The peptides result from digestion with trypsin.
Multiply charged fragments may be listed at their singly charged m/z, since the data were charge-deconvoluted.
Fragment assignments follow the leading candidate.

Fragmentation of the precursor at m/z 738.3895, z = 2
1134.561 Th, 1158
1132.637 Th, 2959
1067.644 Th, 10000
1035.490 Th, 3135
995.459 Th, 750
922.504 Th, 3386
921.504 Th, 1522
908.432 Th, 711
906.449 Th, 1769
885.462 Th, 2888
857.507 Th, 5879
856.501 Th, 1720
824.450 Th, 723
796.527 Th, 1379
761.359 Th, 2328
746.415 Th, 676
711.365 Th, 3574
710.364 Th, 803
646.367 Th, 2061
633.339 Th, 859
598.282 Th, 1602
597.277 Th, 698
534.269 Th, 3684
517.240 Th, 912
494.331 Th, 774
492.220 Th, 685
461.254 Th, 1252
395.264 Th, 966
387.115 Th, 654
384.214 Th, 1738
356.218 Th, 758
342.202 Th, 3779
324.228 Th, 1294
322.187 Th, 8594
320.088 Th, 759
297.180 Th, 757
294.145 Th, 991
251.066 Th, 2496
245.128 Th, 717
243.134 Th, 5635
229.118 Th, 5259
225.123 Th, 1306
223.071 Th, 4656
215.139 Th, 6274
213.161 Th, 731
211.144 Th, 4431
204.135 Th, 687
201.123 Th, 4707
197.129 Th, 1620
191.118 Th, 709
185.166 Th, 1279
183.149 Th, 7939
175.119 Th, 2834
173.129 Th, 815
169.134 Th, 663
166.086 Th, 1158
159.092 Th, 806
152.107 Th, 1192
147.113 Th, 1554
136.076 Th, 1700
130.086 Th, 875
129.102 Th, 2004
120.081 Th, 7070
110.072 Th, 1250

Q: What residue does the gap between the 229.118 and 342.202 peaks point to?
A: The residue matching the gap of 113.084 is leucine or isoleucine (L/I), residue mass 113.084.

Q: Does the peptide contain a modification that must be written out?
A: Modified: yes (carbamidomethylation on C6).

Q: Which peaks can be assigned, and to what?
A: y1+ 175.119 | y2+ 322.187 | y4+ 534.269 | y5+ 633.339 | y6+ 746.415 | y7+ 906.449 | y8+ 1035.490 | y9+ 1134.561 | b2+ 229.118 | b3+ 342.202 | y4-NH3+ 517.240 | a2+ 201.123 | immonium F 120.081

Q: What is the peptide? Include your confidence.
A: DILVEC[+57.0215]LVPDFR (good)

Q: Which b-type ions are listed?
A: b2 and b3.

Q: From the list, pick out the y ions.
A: y1, y2, y4, y5, y6, y7, y8 and y9.